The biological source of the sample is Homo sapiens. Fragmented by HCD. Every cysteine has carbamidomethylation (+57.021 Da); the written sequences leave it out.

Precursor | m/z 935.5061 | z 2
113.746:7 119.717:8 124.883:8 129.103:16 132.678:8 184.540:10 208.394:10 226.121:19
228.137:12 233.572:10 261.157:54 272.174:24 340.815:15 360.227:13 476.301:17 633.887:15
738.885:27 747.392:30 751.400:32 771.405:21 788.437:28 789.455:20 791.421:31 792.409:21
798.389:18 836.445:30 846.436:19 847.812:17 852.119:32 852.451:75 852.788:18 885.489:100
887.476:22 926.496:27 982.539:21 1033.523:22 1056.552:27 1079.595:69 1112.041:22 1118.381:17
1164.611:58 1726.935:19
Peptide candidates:
- PTGIHREPPPPPFSVNK (prob. 99%)
Modified residues: none; Monoisotopic mass: 1868.9897 Da; Share of listed intensity explained: 45%; Protein match: Inositol polyphosphate 5-phosphatase OCRL (OCRL, Q01968); Organism: Homo sapiens; Observed mass: 1868.998 Da; Residues whose order the peaks leave open: P1-T2, G3-I4, H5-E7, P11-S14, N16-K17
Ions assigned: y1-H2O 129.103, a3 228.137, y2 261.157, y3 360.227, b14-NH3 2+ 747.392, y13 2+ 751.400, y7-NH3 771.405, y7 788.437, b7 791.421, y15 2+ 836.445, y8 885.489, prec-H2O 2+ 926.496, y9 982.539, y10 1079.595